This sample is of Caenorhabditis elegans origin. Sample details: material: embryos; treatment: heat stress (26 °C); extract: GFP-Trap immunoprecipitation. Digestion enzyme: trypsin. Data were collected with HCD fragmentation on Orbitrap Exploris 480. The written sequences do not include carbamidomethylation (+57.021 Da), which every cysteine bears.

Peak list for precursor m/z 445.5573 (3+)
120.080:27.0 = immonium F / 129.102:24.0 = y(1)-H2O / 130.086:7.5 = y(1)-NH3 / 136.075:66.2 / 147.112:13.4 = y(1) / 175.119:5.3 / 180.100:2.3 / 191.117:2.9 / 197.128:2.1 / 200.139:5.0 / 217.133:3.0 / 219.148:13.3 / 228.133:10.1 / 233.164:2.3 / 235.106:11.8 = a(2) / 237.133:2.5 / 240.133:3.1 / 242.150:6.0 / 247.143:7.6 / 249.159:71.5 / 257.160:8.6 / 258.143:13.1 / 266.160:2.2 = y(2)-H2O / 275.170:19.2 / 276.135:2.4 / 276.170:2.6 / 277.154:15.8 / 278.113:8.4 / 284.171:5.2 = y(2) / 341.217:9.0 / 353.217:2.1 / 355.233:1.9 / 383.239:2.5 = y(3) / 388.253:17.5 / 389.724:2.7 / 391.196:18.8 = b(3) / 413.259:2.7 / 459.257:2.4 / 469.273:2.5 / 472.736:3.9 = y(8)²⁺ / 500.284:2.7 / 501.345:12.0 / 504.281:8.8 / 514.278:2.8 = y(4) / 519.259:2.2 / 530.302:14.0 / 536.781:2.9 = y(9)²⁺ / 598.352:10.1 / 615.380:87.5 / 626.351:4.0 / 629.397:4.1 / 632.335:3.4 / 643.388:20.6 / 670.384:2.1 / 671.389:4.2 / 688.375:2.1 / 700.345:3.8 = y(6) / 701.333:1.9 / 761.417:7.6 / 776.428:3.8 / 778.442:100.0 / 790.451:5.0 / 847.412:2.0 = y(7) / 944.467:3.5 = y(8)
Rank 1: DFKPFGEMVHK - good
Formula: C62H91N15O16S; Calculated mass: 1333.6489 Da; Error: +0.9 ppm; Explained intensity: 18%; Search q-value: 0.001; Protein match: Histone acetyltransferase type B catalytic subunit (hat-1, Q21484); Protein positions: 125-135; Observed mass: 1333.650 Da; Residues the ladder does not order: D1-F2, G6-E7